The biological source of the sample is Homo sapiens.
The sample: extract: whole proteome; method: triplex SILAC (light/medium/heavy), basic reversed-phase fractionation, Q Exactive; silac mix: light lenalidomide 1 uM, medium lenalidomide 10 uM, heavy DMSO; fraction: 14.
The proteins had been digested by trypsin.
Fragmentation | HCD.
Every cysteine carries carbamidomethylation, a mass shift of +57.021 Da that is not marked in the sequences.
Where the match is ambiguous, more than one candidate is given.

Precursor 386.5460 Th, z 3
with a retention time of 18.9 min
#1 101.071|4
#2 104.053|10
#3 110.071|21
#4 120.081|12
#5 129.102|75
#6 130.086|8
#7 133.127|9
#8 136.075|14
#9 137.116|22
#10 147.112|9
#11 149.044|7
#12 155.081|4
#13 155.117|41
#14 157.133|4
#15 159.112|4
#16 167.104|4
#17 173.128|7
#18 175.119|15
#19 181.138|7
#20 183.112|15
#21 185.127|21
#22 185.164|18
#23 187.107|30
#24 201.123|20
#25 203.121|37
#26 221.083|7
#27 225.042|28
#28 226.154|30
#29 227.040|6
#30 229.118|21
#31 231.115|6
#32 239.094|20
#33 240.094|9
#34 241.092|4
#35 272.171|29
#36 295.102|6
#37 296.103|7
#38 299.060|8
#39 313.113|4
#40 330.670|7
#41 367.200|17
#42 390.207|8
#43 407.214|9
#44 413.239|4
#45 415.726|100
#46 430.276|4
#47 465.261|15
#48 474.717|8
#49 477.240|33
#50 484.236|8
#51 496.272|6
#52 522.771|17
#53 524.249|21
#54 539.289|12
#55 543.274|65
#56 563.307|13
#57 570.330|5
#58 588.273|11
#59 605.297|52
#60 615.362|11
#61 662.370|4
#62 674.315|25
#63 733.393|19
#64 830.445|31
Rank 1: LDVPKQSSQR (99%)
PTMs: none | Chemical formula: C48H84N16O17 | Error: -3.3 ppm | Bond coverage: 8 of 9 | Source protein: Actin-related protein 2/3 complex subunit 1B (ARPC1B, O15143) | Residues: 285-294 | Species: Homo sapiens
Fragment ions: [(415.726, "y7++"), (605.297, "y5+"), (477.240, "y4+"), (830.445, "y7+"), (229.118, "b2+"), (201.123, "a2+"), (733.393, "y6+"), (522.771, "y9++"), (367.200, "y6++"), (175.119, "y1+"), (465.261, "y8++"), (588.273, "y5-NH3+"), (407.214, "y7-NH3++"), (390.207, "y3+"), (101.071, "imm(Q)")]